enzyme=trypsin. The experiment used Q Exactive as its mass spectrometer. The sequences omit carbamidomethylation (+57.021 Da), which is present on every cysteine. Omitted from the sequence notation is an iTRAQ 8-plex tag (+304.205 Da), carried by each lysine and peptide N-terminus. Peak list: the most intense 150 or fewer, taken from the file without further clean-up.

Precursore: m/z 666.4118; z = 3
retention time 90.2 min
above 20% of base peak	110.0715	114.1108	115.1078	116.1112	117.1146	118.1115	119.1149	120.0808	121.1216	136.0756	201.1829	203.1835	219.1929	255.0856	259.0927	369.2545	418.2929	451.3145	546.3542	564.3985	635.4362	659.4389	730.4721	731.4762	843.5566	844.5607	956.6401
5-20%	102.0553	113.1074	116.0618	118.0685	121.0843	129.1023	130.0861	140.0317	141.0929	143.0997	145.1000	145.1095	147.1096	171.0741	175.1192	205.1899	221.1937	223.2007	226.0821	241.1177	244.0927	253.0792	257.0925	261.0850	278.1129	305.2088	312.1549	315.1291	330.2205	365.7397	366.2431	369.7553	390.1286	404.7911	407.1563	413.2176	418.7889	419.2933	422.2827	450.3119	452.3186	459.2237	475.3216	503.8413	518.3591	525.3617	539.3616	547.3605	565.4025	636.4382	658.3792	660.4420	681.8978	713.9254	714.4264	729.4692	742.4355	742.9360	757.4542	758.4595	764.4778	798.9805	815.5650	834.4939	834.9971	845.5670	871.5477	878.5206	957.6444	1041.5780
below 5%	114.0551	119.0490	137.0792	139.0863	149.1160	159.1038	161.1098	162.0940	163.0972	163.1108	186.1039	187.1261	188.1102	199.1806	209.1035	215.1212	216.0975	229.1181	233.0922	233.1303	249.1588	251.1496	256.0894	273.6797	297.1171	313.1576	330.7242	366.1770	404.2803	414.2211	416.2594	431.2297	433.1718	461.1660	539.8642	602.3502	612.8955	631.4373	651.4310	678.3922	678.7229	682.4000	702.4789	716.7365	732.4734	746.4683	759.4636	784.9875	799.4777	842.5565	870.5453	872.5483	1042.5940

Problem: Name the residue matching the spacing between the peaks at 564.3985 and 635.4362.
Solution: It works out to 71.0377, which fits alanine (A) (residue mass 71.0371).

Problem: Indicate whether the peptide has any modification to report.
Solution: Nope.

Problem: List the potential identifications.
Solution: LGALALIYNEALK
How sure: very strong, 99%
Close rivals: none

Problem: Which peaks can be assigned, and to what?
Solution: E immonium (102.0553); reporter ion (113.1074); reporter ion (114.1108); reporter ion (115.1078); reporter ion (116.1112); reporter ion (117.1146); reporter ion (118.1115); reporter ion (119.1149); reporter ion (121.1216); Y immonium (136.0756); Y immonium isotope (137.0792); int. NE-CO (216.0975); int. NE-H2O (226.0821); int. NE (244.0927); int. YN (278.1129); int. NEA-H2O (297.1171); whole tag (305.2088); int. NEA (315.1291); int. YNE (407.1563); b1 (418.2929); b1 isotope (419.2933); y1 (451.3145); y1 isotope (452.3186); b2 (475.3216); a3 (518.3591); b3 (546.3542); b3 isotope (547.3605); y2 (564.3985); y2 isotope (565.4025); a4 (631.4373); y3 (635.4362); y3 isotope (636.4382); b4 (659.4389); b4 isotope (660.4420); a5 (702.4789); b5 (730.4721); b5 isotope (731.4762); b5 2nd isotope (732.4734); y4-H2O (746.4683); y4 (764.4778); a6 (815.5650); b6 (843.5566); b6 isotope (844.5607); b6 2nd isotope (845.5670); y5 (878.5206); b7 (956.6401); b7 isotope (957.6444); y6 (1041.5780)

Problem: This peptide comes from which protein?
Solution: Protein S100-A6 (S100A6, P06703), residues 77 to 89.

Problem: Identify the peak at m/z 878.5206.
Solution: Ion y5 is the peak at m/z 878.5206: the last 5 residues (NEALK), charge 1+.

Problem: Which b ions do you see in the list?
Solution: b1, b2, b3, b4, b5, b6 and b7.